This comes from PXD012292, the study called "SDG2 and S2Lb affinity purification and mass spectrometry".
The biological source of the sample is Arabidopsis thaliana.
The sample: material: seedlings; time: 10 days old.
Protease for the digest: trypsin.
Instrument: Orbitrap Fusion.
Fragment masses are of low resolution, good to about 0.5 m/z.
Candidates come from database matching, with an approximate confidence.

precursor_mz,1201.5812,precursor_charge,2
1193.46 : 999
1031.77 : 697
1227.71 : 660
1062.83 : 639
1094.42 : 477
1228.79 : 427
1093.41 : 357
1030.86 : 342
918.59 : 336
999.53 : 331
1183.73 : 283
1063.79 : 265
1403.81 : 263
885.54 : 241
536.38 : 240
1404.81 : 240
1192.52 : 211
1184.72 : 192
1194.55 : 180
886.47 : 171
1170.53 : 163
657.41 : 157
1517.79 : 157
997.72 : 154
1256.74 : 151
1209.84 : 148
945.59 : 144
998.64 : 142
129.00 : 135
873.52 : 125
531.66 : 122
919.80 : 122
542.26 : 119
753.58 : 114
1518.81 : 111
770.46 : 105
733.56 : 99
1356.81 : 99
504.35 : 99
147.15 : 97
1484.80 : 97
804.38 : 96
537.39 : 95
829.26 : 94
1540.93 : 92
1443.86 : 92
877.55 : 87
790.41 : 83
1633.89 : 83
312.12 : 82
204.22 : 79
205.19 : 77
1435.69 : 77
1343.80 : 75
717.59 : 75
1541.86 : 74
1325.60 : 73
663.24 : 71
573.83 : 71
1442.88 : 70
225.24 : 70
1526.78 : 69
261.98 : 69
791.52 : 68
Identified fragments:
* 147.15 = y1
* 225.24 = b2-H2O
* 504.35 = y4
* 542.26 = b5
* 657.41 = b6
* 733.56 = y6
* 753.58 = b7-NH3
* 770.46 = b7
* 804.38 = y7
* 873.52 = y15 2+
* 885.54 = b8
* 886.47 = b8 isotope
* 918.59 = y8
* 999.53 = b9
* 1030.86 = y18 2+
* 1356.81 = b12
* 1403.81 = y12
* 1404.81 = y12 isotope
* 1484.80 = b13
* 1517.79 = y13
* 1518.81 = y13 isotope
Peptide: KNVEADIDNPLFQNATQQNDK (99%)
Calculated monoisotopic mass: 2401.1510 Da
Explained intensity: 29%
Neutral mass: 2401.148 Da
Order taken from the database: K1-V3, E4-A5, P10-F12, T16-Q17, Q18-D20